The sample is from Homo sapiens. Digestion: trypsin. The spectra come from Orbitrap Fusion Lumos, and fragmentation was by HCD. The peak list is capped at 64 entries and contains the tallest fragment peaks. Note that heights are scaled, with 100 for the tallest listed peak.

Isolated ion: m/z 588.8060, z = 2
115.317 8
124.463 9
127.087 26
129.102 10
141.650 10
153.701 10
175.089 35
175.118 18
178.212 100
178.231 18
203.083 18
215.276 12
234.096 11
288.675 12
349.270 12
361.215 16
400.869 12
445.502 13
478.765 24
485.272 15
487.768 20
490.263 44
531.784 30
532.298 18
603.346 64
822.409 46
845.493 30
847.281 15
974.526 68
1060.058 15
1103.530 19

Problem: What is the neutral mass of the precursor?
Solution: Multiplying (m/z − 1.00728) by 2 gives a neutral mass of 1175.597 Da.

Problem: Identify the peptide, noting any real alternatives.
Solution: AMEK[+114.0429]LESVR, 0.99

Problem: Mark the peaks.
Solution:
175.12 → y1
361.22 → y3
490.26 → y4
603.35 → y5
845.49 → y6
974.53 → y7
487.77 → y7^2+
203.08 → b2
478.77 → y7-H2O^2+
175.09 → a2
485.27 → int EK[+114.0429]L